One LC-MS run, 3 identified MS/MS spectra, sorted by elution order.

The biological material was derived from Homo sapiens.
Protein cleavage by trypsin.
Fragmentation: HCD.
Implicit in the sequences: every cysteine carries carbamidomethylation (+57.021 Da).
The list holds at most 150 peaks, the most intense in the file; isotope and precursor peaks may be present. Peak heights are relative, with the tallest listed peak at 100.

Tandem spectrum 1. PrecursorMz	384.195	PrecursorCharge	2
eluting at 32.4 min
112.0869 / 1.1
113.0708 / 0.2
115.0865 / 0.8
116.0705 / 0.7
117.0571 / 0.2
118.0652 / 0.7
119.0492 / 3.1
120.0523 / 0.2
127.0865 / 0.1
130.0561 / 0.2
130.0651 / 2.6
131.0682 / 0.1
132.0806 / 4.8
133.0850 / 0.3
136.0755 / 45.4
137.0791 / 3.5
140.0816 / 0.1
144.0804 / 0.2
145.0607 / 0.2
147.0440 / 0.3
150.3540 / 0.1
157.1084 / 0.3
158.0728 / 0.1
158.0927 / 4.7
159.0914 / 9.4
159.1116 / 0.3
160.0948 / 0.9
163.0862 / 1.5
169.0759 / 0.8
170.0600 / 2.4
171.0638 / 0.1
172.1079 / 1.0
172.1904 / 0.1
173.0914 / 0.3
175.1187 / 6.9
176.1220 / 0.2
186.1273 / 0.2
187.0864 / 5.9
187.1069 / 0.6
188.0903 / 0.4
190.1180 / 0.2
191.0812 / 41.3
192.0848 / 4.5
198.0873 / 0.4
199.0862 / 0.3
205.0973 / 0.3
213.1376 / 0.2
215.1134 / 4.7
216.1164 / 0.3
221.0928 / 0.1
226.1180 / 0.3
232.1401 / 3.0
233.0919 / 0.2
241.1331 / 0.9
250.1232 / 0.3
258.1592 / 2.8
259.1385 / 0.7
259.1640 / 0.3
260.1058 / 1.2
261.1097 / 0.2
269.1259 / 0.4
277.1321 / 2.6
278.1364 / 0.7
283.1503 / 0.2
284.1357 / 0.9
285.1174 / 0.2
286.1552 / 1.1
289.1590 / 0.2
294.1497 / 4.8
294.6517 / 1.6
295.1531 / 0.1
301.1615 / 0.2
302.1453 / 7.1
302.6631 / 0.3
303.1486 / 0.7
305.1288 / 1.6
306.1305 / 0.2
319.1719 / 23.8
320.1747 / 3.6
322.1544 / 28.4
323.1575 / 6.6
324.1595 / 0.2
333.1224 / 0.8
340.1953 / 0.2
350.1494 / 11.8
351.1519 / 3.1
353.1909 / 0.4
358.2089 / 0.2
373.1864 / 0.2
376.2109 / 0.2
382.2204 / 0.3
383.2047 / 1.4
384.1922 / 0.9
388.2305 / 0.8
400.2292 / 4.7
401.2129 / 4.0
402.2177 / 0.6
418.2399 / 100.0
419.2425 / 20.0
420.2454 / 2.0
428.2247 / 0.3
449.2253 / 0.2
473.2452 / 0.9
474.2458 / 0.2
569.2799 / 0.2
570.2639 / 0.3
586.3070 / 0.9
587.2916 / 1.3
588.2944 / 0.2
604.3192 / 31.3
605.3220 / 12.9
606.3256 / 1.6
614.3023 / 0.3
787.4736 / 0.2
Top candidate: YWVSGR
Confidence: 0.99
Competing matches: none found
Theoretical neutral mass: 766.3762 Da
Intensity explained: 80%
Protein: Valine--tRNA ligase (VARS1, P26640)
Organism: Homo sapiens
Order not shown by the fragments: none
Peak assignments:
* 175.1187 = y1
* 232.1401 = y2
* 319.1719 = y3
* 418.2399 = y4
* 604.3192 = y5
* 302.6631 = y5^2+
* 350.1494 = b2
* 157.1084 = y1-H2O
* 158.0927 = y1-NH3
* 215.1134 = y2-NH3
* 301.1615 = y3-H2O
* 302.1453 = y3-NH3
* 400.2292 = y4-H2O
* 401.2129 = y4-NH3
* 586.3070 = y5-H2O
* 587.2916 = y5-NH3
* 294.1497 = y5-NH3^2+
* 322.1544 = a2
* 384.1922 = parent^2+
* 145.0607 = int SG
* 159.1116 = int VS-CO
* 187.1069 = int VS
* 258.1592 = int WV-CO
* 286.1552 = int WV
* 373.1864 = int WVS
* 112.0869 = immonium R-NH3
* 136.0755 = immonium Y
* 159.0914 = immonium W
* 137.0791 = immonium Y isotope
* 160.0948 = immonium W isotope
* 176.1220 = y1 isotope
* 216.1164 = y2-NH3 isotope
* 259.1640 = int WV-CO isotope
* 294.6517 = y5-NH3^2+ isotope
* 295.1531 = y5-NH3^2+ 2nd isotope
* 303.1486 = y3-NH3 isotope
* 320.1747 = y3 isotope
* 323.1575 = a2 isotope
* 324.1595 = a2 2nd isotope
* 351.1519 = b2 isotope
* 402.2177 = y4-NH3 isotope
* 419.2425 = y4 isotope
* 420.2454 = y4 2nd isotope
* 588.2944 = y5-NH3 isotope
* 605.3220 = y5 isotope
* 606.3256 = y5 2nd isotope

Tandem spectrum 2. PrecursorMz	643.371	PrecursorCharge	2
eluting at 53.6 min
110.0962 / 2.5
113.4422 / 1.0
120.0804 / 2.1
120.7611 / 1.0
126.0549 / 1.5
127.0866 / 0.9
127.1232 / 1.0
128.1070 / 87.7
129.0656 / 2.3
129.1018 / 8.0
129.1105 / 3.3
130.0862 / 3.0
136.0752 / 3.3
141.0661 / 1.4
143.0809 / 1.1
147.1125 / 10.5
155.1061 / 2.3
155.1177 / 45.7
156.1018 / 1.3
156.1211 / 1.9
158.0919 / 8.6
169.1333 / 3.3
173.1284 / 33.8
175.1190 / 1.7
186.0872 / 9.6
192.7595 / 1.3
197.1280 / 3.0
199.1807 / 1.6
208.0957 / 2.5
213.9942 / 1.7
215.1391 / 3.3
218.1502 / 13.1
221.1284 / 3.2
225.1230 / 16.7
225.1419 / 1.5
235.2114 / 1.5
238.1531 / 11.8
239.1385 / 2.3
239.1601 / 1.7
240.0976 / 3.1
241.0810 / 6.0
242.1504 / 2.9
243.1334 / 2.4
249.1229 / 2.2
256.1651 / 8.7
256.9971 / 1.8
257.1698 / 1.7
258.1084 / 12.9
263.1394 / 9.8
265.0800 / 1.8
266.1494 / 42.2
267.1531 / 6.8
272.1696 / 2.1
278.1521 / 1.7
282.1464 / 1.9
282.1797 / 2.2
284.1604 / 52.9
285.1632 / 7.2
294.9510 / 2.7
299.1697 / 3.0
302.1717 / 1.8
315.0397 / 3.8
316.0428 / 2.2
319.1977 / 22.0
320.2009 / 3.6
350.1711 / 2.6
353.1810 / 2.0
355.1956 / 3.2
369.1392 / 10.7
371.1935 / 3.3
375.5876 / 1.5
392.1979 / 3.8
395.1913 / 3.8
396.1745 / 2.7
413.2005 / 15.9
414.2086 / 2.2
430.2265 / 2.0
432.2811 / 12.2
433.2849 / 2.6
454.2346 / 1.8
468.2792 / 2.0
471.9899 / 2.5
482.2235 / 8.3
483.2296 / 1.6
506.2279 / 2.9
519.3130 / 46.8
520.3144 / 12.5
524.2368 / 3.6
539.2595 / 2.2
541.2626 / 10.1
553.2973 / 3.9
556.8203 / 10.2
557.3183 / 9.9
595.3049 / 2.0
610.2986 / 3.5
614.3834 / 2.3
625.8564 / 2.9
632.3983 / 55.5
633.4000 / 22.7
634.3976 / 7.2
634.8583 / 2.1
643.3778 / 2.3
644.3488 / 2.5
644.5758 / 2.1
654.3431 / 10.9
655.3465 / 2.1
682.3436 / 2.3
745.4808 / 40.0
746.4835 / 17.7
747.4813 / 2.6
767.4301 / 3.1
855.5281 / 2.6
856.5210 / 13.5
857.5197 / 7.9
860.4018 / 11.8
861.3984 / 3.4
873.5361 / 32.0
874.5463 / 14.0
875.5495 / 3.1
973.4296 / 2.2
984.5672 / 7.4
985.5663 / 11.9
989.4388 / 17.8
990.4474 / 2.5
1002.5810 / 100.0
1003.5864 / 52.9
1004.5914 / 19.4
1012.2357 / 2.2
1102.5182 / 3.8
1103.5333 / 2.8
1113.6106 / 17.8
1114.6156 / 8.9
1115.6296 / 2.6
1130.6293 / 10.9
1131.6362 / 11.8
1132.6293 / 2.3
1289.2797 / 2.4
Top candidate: [Acetyl]-LQEQILSLTAK
Confidence: 0.99
Competing matches: none found
Theoretical neutral mass: 1284.7289 Da
Intensity explained: 73%
Protein: Protein AF-17 (MLLT6, P55198)
Organism: Homo sapiens
Order not shown by the fragments: none
Peak assignments:
* 147.1125 = y1
* 218.1502 = y2
* 319.1977 = y3
* 432.2811 = y4
* 519.3130 = y5
* 632.3983 = y6
* 745.4808 = y7
* 873.5361 = y8
* 1002.5810 = y9
* 1130.6293 = y10
* 156.1018 = b1
* 284.1604 = b2
* 413.2005 = b3
* 541.2626 = b4
* 654.3431 = b5
* 767.4301 = b6
* 129.1018 = y1-H2O
* 130.0862 = y1-NH3
* 302.1717 = y3-NH3
* 614.3834 = y6-H2O
* 855.5281 = y8-H2O
* 856.5210 = y8-NH3
* 984.5672 = y9-H2O
* 985.5663 = y9-NH3
* 1113.6106 = y10-NH3
* 556.8203 = y10-H2O^2+
* 266.1494 = b2-H2O
* 395.1913 = b3-H2O
* 396.1745 = b3-NH3
* 524.2368 = b4-NH3
* 128.1070 = a1
* 256.1651 = a2
* 634.8583 = parent-NH3^2+
* 197.1280 = int LT-H2O
* 215.1391 = int LT
* 240.0976 = int QE-H2O
* 242.1504 = int QI
* 258.1084 = int QE
* 353.1810 = int EQI-H2O
* 371.1935 = int EQI
* 129.1105 = a1 isotope
* 257.1698 = a2 isotope
* 267.1531 = b2-H2O isotope
* 285.1632 = b2 isotope
* 320.2009 = y3 isotope
* 433.2849 = y4 isotope
* 520.3144 = y5 isotope
* 557.3183 = y10-H2O^2+ isotope
* 633.4000 = y6 isotope
* 634.3976 = y6 2nd isotope
* 655.3465 = b5 isotope
* 746.4835 = y7 isotope
* 747.4813 = y7 2nd isotope
* 857.5197 = y8-NH3 isotope
* 874.5463 = y8 isotope
* 875.5495 = y8 2nd isotope
* 1003.5864 = y9 isotope
* 1004.5914 = y9 2nd isotope
* 1114.6156 = y10-NH3 isotope
* 1131.6362 = y10 isotope

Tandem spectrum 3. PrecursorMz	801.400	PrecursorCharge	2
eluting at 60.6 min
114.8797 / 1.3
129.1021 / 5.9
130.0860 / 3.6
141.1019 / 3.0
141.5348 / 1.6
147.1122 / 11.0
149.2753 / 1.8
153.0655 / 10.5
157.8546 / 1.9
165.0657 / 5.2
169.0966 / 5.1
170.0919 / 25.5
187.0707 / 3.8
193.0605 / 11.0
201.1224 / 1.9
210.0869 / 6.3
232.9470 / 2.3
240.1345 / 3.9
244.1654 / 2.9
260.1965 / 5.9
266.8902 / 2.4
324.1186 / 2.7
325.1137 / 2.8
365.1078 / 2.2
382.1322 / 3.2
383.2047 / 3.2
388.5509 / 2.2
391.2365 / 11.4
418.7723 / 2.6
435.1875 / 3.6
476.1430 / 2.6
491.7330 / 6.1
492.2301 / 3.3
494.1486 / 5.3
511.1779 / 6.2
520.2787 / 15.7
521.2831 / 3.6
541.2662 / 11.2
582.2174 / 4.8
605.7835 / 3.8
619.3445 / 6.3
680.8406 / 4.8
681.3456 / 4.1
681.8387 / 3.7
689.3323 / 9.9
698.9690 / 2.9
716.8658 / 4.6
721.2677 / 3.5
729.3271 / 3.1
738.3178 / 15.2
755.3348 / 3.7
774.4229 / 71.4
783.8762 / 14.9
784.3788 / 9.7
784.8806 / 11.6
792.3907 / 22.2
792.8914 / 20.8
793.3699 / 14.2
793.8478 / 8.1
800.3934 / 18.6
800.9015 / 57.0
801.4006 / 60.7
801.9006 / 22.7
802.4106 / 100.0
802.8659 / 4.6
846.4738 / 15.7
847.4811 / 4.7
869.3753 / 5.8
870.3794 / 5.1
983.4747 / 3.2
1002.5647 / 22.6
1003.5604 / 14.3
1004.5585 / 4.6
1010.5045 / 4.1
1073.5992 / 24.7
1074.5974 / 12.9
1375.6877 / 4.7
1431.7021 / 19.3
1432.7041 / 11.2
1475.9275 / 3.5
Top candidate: [Acetyl]-QGDGEAGVNIVEMLK
Confidence: 0.90
Competing matches: none found
Theoretical neutral mass: 1600.7767 Da
Intensity explained: 30%
Protein: Protein AF-17 (MLLT6, P55198)
Organism: Homo sapiens
Order not shown by the fragments: G2-E5, G7-V8, N9-I10
Peak assignments:
* 147.1122 = y1
* 260.1965 = y2
* 391.2365 = y3
* 520.2787 = y4
* 619.3445 = y5
* 846.4738 = y7
* 1002.5647 = y9
* 1073.5992 = y10
* 1431.7021 = y14
* 129.1021 = y1-H2O
* 130.0860 = y1-NH3
* 210.0869 = b2-H2O
* 325.1137 = b3-H2O
* 382.1322 = b4-H2O
* 511.1779 = b5-H2O
* 582.2174 = b6-H2O
* 792.3907 = parent-H2O^2+
* 521.2831 = y4 isotope
* 792.8914 = parent-H2O^2+ isotope
* 847.4811 = y7 isotope
* 1003.5604 = y9 isotope
* 1004.5585 = y9 2nd isotope
* 1074.5974 = y10 isotope
* 1432.7041 = y14 isotope